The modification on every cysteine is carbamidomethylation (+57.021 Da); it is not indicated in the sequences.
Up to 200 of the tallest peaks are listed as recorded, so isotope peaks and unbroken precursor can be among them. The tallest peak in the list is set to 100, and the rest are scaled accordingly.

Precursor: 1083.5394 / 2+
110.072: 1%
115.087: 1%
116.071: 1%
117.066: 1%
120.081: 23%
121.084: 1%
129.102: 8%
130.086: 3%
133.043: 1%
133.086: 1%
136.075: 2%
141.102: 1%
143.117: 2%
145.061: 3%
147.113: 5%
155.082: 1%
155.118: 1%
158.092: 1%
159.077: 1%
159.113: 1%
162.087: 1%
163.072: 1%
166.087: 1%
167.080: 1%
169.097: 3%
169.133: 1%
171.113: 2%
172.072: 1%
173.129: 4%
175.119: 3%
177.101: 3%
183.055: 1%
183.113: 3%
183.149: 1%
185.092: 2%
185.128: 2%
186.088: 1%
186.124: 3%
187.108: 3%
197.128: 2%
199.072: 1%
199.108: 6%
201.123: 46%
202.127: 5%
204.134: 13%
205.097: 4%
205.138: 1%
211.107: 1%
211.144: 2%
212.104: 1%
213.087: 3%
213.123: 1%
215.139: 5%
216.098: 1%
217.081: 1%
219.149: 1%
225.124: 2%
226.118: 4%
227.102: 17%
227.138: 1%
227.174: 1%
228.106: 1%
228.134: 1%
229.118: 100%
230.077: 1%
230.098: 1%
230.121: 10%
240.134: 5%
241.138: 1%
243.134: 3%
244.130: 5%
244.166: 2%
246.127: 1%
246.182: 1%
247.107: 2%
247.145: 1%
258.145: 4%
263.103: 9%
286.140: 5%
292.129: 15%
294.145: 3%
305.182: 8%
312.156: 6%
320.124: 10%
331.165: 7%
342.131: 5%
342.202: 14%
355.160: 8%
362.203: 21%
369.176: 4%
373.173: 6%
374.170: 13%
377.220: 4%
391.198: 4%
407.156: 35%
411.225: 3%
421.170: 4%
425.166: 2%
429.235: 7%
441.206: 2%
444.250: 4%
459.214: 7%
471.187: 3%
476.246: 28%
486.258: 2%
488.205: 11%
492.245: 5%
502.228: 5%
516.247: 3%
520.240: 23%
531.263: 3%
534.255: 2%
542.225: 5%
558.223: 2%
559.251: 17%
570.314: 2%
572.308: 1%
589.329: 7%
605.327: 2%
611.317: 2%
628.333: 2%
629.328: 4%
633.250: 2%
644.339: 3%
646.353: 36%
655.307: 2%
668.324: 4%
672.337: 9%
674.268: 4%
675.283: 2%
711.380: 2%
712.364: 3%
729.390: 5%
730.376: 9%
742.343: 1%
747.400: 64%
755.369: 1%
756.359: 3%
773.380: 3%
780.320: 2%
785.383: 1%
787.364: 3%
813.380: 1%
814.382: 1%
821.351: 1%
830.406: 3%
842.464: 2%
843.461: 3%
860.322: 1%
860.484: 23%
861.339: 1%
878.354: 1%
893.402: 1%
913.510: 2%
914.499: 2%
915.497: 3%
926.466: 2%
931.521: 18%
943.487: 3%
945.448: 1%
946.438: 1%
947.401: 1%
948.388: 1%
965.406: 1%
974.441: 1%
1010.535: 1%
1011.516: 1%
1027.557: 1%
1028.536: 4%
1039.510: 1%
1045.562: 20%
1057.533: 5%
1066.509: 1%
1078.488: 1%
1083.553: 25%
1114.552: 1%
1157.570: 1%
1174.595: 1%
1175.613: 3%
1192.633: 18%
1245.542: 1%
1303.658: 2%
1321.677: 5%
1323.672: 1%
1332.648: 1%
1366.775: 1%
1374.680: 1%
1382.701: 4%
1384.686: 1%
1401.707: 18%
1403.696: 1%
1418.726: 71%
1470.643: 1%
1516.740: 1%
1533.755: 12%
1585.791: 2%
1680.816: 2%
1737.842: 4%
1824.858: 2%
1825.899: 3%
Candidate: VEISGFDPEFNAITGLNGTGK
Assignment confidence: 99%
Calculated monoisotopic mass: 2165.0641 Da; Explained intensity: 74%; Cleavages seen: 19 of 20; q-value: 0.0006; Source protein: Structural maintenance of chromosomes protein (LOC118275639, A0A9R0DDT6); Protein positions: 18-38; Taxon: Spodoptera frugiperda; Precursor neutral mass: 2165.064 Da
Assigned peaks: 147.11: y1 | 204.13: y2 | 305.18: y3 | 362.20: y4 | 476.25: y5 | 589.33: y6 | 646.35: y7 | 747.40: y8 | 860.48: y9 | 931.52: y10 | 1045.56: y11 | 1192.63: y12 | 1321.68: y13 | 1418.73: y14 | 1533.76: y15 | 1680.82: y16 | 1737.84: y17 | 229.12: b2 | 342.20: b3 | 429.24: b4 | 486.26: b5 | 974.44: b9 | 129.10: y1-H2O | 130.09: y1-NH3 | 186.12: y2-H2O | 187.11: y2-NH3 | 572.31: y6-NH3 | 629.33: y7-NH3 | 729.39: y8-H2O | 730.38: y8-NH3 | 843.46: y9-NH3 | 913.51: y10-H2O | 914.50: y10-NH3 | 1027.56: y11-H2O | 1028.54: y11-NH3 | 1175.61: y12-NH3 | 1303.66: y13-H2O | 1401.71: y14-NH3 | 1516.74: y15-NH3 | 211.11: b2-H2O | 411.23: b4-H2O | 201.12: a2 | 117.07: internal SG-CO | 143.12: internal GL-CO | 145.06: internal SG | 158.09: internal NA-CO | 159.08: internal TG | 171.11: internal GL | 172.07: internal NG | 177.10: internal GF-CO | 185.09: internal DP-CO | 185.13: internal AI | 186.09: internal NA | 197.13: internal IT-H2O | 199.11: internal PE-CO | 205.10: internal GF | 213.09: internal DP | 215.14: internal IT | 216.10: internal GTG | 225.12: internal EI-H2O | 227.10: internal PE | 228.13: internal LN | 240.13: internal ISG-H2O | 243.13: internal EI | 258.15: internal ISG | 263.10: internal FD | 292.13: internal SGF | 320.12: internal GFD | 342.13: internal DPE | 374.17: internal PEF | 407.16: internal SGFD | 559.25: internal PEFNA | 672.34: internal PEFNAI | 120.08: imm(F) | 121.08: imm(F) 13C | 202.13: a2 13C | 205.14: y2 13C | 228.11: internal PE 13C | 230.12: b2 13C | 241.14: internal ISG-H2O 13C

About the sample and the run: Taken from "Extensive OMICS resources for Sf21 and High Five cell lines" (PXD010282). The study covers Spodoptera frugiperda and Trichoplusia ni. Experimental condition: strain: Sf21; material: cells; extract: tryptic peptides, high pH reversed-phase prefractionated; method: MaxQuant Andromeda peak list, HCD FTMS. Proteins were subjected to digestion with trypsin. Fragments with a clear isotope pattern were recalculated as singly charged ions.